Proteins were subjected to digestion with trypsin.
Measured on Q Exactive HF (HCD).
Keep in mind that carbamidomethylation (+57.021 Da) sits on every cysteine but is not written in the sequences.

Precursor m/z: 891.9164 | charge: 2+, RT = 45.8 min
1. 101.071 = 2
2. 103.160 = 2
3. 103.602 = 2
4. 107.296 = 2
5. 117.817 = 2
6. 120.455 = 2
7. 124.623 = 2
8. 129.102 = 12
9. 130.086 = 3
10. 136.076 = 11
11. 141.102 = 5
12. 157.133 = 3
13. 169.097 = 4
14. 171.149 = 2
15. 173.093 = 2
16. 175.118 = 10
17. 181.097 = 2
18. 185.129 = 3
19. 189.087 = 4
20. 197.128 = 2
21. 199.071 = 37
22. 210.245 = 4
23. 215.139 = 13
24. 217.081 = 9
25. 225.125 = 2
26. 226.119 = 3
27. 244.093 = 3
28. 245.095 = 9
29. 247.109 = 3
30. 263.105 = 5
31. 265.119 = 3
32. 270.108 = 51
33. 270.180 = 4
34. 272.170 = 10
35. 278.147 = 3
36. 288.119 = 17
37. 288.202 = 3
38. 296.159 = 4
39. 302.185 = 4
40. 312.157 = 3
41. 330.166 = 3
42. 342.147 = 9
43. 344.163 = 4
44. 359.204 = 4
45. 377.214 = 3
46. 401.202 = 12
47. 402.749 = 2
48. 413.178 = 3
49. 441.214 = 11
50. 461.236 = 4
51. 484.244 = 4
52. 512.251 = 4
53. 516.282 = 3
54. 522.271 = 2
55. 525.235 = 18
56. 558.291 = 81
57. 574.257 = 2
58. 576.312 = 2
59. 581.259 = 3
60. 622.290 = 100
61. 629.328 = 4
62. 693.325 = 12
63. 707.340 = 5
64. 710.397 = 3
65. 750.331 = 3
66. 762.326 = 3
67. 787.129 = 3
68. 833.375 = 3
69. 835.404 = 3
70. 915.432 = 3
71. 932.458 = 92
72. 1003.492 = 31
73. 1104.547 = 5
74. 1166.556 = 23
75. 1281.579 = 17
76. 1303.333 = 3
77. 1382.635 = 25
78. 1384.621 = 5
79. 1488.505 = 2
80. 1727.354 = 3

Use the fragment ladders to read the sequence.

The neutral mass of the precursor (m/z 891.9164, 2+) is 1781.818 Da.

In the y series, reading runs from the C-terminus and begins at water plus a proton (19.018):
y1 175.118: +156.100 = R
y2 272.170: +97.052 = P
y3 359.204: +87.034 = S
y4 522.271: +163.067 = Y
y6 707.340: +185.069 = perhaps A + N, or G + Q (order unknown)
y7 835.404: +128.064 = Q
y8 932.458: +97.054 = P
y9 1003.492: +71.034 = A
y10 1166.556: +163.064 = Y
y11 1281.579: +115.023 = D
y12 1382.635: +101.056 = T
Intact peptide (MH+) less the final y ion: 400.19 = residues not identified by this step

b fragments, read from the N-terminus, starting with one proton (1.007):
b2 217.081: +216.074 = perhaps D + T, or E + S (order unknown)
b3 288.119: +71.038 = A
b4 401.202: +113.083 = L/I

Sequence with mass gaps: {216.074}ALTDYAPQ{185.069}YSPR. I and L are not distinguished.

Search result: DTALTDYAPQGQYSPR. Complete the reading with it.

The gap of 216.074 is DT, calculated 216.075.
The gap of 185.069 is GQ, calculated 185.080.
Its calculated mass is 1781.822 Da, and the precursor gives 1781.818.

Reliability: very strong
Labelled peaks:
101.071	imm(Q)
136.076	imm(Y)
141.102	internal-AP-CO
157.133	internal-AL-CO
169.097	internal-AP
173.093	internal-TA
175.118	y1
185.129	internal-AL
189.087	a2
197.128	internal-LT-H2O
199.071	b2-H2O
215.139	internal-LT
217.081	b2
226.119	internal-PQ
270.108	b3-H2O
272.170	y2
288.119	b3
312.157	internal-LTD-H2O
330.166	internal-LTD
359.204	y3
401.202	b4
484.244	b5-H2O
522.271	y4
574.257	internal-PQGQY
707.340	y6
762.326	b7-H2O
833.375	b8-H2O
835.404	y7
915.432	y8-NH3
932.458	y8
1003.492	y9
1166.556	y10
1281.579	y11
1382.635	y12